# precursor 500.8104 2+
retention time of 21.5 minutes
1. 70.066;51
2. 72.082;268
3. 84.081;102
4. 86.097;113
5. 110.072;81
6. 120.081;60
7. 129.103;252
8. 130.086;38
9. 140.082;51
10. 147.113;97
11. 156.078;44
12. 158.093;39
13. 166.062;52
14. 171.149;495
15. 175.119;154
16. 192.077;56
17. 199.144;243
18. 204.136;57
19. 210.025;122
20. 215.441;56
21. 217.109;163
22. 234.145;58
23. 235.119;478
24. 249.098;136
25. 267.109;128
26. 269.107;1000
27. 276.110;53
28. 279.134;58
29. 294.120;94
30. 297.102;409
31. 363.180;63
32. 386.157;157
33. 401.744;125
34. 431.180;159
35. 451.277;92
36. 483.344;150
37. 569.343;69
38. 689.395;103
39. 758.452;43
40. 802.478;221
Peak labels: 147.113 = y1 +K; 234.145 = y2 +S; 689.395 = y6; 802.478 = y7 +L; 401.744 = y7^2; 451.277 = y8^2 +V; 199.144 = b2 +VV; 129.103 = y1-18; 130.086 = y1-17; 171.149 = a2; 72.082 = imm V; 84.081 = imm K-17; 86.097 = imm L/I
Proposed sequence: VVLNNKVSK
Estimated confidence: 0.99
Modified residues: none
Share of listed intensity explained: 36%
Protein match: MRPL25 domain-containing protein (Esi_0058_0050, D7G4S4)
Protein positions: 141-149
Taxon: Ectocarpus siliculosus

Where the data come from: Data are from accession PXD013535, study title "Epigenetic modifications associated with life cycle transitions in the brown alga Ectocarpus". Source species: Ectocarpus siliculosus. Experimental condition: strain: Ec32; material: histones from isolated nuclei; extract: acid-extracted histones, SDS-PAGE gel band, protease digest. Proteolytic enzyme: trypsin. Tandem mass spectra were obtained on Q Exactive HF-X by means of HCD fragmentation.